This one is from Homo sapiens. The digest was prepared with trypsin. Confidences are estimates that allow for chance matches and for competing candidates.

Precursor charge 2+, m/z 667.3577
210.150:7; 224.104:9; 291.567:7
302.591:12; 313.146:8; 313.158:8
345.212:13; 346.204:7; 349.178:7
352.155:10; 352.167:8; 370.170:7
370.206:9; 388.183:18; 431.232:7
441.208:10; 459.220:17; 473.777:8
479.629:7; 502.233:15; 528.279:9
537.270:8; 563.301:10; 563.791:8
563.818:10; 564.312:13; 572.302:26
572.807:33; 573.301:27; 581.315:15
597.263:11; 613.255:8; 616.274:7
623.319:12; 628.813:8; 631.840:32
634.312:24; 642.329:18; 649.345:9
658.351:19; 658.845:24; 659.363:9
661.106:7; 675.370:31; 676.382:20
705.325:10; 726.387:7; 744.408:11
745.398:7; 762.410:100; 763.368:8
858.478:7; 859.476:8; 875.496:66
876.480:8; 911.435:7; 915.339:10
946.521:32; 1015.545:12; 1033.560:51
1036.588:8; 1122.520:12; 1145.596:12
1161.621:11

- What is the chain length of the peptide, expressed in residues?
  Residues: 13.

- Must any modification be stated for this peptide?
  No reportable modification.

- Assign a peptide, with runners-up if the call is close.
  ATQSALSSSRPTK
How sure: 0.99

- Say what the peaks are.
  345.21 is y_3 | 675.37 is y_6 | 762.41 is y_7 | 875.50 is y_8 | 946.52 is y_9 | 1033.56 is y_10 | 1161.62 is y_11 | 581.32 is y_11^2+ | 631.84 is y_12^2+ | 388.18 is b_4 | 459.22 is b_5 | 572.30 is b_6 | 744.41 is y_7-18 | 858.48 is y_8-17 | 1015.55 is y_10-18 | 572.81 is y_11-17^2+ | 623.32 is y_12-17^2+ | 370.17 is b_4-18 | 441.21 is b_5-18 | 658.35 is precursor-18^2+ | 658.85 is precursor-17^2+ | 859.48 is y_8-17 13C